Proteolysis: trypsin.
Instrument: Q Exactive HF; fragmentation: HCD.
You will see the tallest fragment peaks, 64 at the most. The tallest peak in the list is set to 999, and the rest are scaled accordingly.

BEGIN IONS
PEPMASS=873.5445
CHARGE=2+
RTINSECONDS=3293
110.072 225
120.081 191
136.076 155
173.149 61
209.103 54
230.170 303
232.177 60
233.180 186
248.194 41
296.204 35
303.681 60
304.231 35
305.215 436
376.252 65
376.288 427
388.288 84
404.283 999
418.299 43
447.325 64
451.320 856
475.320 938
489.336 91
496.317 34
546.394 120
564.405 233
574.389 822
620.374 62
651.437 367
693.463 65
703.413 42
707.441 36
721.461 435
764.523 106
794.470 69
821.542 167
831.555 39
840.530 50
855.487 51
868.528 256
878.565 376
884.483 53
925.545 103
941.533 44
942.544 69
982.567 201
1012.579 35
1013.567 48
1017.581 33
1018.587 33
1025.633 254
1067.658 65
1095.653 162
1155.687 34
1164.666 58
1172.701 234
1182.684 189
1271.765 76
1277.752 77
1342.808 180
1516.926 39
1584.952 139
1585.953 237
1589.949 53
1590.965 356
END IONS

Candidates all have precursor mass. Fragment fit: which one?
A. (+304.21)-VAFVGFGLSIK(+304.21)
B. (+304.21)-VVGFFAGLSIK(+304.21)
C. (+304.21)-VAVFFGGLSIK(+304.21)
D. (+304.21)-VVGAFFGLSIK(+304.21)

C, i.e. (+304.21)-VAVFFGGLSIK(+304.21). Match counts for b and y ions: 15 for A, 12 for B, 19 for C and 11 for D.

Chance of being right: 99%
Peaks accounted for: Imm-F 120.08, intact tag 305.22, a1 376.29, b1 404.28, a2 447.33, y1 451.32, b2 475.32, a3 546.39, y2 564.41, b3 574.39, y3 651.44, a4 693.46, b4 721.46, y4 764.52, y5 821.54, a5 840.53, b5 868.53, y6 878.57, b6 925.55, b7 982.57, y7 1025.63, a8 1067.66, b8 1095.65, b9-H2O 1164.67, y8 1172.70, b9 1182.68, y9 1271.77, b10-H2O 1277.75, y10 1342.81